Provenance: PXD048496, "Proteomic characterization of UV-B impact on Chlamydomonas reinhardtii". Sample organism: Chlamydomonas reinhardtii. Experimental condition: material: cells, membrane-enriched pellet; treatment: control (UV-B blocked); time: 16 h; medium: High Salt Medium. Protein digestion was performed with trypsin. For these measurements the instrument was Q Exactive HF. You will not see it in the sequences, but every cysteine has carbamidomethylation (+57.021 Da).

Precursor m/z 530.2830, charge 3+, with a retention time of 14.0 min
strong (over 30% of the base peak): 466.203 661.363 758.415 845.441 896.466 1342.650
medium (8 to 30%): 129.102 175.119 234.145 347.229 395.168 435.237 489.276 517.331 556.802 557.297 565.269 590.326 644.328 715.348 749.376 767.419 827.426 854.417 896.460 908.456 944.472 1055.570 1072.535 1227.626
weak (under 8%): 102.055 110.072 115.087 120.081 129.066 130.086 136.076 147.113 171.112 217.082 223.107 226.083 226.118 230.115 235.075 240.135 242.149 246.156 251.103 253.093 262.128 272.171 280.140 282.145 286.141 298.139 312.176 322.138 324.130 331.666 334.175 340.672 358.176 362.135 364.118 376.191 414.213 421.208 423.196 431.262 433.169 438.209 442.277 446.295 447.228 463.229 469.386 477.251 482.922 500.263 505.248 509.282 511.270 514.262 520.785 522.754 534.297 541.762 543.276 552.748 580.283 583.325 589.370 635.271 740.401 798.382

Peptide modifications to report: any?
Nope.

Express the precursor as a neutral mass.
The calculation (m/z − 1.00728) × 3 returns 1587.827 Da.

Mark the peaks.
147.113 [y1], 234.145 [y2], 347.229 [y3], 446.295 [y4], 517.331 [y5], 767.419 [y7], 896.466 [y8], 482.922 [y13^3], 280.140 [b3], 395.168 [b4], 466.203 [b5], 565.269 [b6], 129.102 [y1-H2O], 130.086 [y1-NH3], 262.128 [b3-H2O], 115.087 [a2], 438.209 [a5], 286.141 [internal DAV], 322.138 [internal SYA], 324.130 [internal AHD], 334.175 [internal YAV], 421.208 [internal SYAV], 423.196 [internal HDAV], 102.055 [imm(E)], 110.072 [imm(H)], 136.076 [imm(Y)]

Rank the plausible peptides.
AAHDAVKESYAVLSK (99%)